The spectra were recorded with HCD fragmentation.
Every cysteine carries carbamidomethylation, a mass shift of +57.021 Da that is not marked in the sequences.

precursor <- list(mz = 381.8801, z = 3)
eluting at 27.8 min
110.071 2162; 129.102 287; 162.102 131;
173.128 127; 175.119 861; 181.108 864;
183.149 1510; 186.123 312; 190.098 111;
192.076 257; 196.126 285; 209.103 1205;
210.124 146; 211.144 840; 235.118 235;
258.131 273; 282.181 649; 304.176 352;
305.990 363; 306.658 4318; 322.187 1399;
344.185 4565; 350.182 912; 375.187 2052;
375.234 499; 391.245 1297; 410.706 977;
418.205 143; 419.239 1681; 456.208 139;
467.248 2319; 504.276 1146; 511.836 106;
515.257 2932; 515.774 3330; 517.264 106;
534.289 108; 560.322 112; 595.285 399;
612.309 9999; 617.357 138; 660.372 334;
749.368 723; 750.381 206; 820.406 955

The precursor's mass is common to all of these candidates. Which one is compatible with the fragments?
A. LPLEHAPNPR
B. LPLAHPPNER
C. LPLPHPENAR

Choice B (LPLAHPPNER).

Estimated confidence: 99%
Fragment matches:
110.071  imm H
175.119  y1
181.108  int AH-CO
183.149  a2
209.103  int AH
211.144  b2
235.118  int HP
258.131  y4²⁺
282.181  int PLA
306.658  y5²⁺
322.187  int LAH
344.185  y9³⁺
375.187  y6²⁺
410.706  y7²⁺
418.205  y3
419.239  int PLAH
467.248  y8²⁺
515.257  y4
515.774  y9²⁺
595.285  y5-NH3
612.309  y5
749.368  y6
820.406  y7